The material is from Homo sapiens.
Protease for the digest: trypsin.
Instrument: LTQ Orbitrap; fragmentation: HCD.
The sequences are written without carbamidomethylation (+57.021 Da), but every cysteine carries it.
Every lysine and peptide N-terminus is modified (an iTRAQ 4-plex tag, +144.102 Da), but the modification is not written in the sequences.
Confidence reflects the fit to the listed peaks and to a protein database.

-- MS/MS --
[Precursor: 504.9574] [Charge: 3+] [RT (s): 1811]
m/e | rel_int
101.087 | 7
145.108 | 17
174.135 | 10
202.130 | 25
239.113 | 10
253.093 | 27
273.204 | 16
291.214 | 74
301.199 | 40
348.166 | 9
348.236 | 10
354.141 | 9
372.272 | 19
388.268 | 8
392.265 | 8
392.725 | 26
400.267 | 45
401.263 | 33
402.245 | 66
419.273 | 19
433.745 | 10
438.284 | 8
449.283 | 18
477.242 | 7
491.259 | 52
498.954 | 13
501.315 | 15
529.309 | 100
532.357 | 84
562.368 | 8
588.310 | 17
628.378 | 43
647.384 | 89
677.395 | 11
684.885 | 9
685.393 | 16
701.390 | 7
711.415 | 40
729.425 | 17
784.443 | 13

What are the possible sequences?
GVVEVTHDLQK
Confidence in the match: confident, 99%
Other candidates: none

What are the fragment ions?
145.108 → whole tag
174.135 → a1
202.130 → b1
239.113 → int(TH)
253.093 → int(HD)
273.204 → a2
291.214 → y1
301.199 → b2
354.141 → int(THD)
372.272 → a3
392.725 → y5²⁺
400.267 → b3
401.263 → y2-H2O
402.245 → y2-NH3
419.273 → y2
433.745 → b7²⁺
491.259 → b8²⁺
498.954 → parent-H2O³⁺
501.315 → a4
529.309 → b4
532.357 → y3
628.378 → b5
647.384 → y4
711.415 → b6-H2O
729.425 → b6
784.443 → y5

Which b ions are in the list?
b1, b2, b3, b4, b5, b6, b7 and b8.

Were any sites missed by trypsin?
Count: 0.

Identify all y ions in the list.
y1, y2, y3, y4 and y5.